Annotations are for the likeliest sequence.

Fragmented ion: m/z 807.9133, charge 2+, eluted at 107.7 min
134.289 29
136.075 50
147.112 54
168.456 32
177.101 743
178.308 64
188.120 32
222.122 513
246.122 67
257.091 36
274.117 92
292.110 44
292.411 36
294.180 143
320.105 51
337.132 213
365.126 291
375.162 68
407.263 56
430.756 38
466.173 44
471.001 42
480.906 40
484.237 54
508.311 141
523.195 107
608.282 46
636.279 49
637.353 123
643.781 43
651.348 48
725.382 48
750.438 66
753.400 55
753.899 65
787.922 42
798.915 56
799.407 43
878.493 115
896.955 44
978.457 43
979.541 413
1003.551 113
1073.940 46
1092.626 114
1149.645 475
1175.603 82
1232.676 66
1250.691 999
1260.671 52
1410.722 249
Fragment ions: 147.112 -> y1 +K | 294.180 -> y2 +F | 407.263 -> y3 +L | 508.311 -> y4 +T | 637.353 -> y5 +E | 750.438 -> y6 +I | 878.493 -> y7 +Q | 979.541 -> y8 +T | 1092.626 -> y9 +L | 1149.645 -> y10 +G | 1250.691 -> y11 +T | 1410.722 -> y12 +C(cam) | 365.126 -> b2 +(cam)-FC(cam) | 466.173 -> b3 +T | 523.195 -> b4 +G | 636.279 -> b5 +L | 978.457 -> b8 +TQI | 1232.676 -> y11-H2O | 177.101 -> a1 | 337.132 -> a2 | 608.282 -> a5
Sequence: (cam)-FC(cam)TGLTQIETLFK
Assignment confidence: 0.85
Alternative assignments: none close
Chemical formula: C73H115N17O22S; Bond coverage: 12 of 12; Taxon: Homo sapiens; Neutral mass: 1613.812 Da

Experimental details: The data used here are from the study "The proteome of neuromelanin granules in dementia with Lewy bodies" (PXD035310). Sample source (organism): Homo sapiens. Digest: trypsin. Mass spectrometer Orbitrap Fusion Lumos, fragmentation HCD.